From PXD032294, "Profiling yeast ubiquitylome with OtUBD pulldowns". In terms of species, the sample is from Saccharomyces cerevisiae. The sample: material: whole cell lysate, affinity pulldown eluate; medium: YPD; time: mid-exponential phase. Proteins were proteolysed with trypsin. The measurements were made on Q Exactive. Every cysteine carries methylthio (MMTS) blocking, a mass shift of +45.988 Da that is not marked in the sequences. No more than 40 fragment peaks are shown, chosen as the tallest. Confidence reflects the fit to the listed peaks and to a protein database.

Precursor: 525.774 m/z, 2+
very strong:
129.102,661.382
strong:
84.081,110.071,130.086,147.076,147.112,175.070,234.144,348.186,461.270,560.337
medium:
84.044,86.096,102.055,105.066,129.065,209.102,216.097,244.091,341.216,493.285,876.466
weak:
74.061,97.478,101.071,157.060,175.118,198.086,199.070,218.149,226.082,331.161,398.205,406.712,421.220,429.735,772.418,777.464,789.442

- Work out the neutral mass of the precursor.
  1049.533 Da [(m/z − 1.00728) × 2].

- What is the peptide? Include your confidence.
  1) SSSQTVINSK: 0.99

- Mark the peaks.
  [(74.061, "immonium T"), (84.044, "immonium Q-17"), (84.081, "immonium K-17"), (86.096, "immonium L/I"), (101.071, "immonium Q"), (129.102, "y1-18"), (130.086, "y1-17"), (147.076, "a2"), (147.112, "y1"), (157.060, "b2-18"), (175.070, "b2"), (198.086, "int SQ-18"), (216.097, "int SQ"), (234.144, "y2"), (244.091, "b3-18"), (331.161, "y3-17"), (348.186, "y3"), (429.735, "y8-18^2"), (461.270, "y4"), (560.337, "y5"), (661.382, "y6"), (772.418, "y7-17"), (789.442, "y7"), (876.466, "y8")]

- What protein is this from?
  RNA-binding protein NAB6 (NAB6, Q03735), residues 1016 to 1025.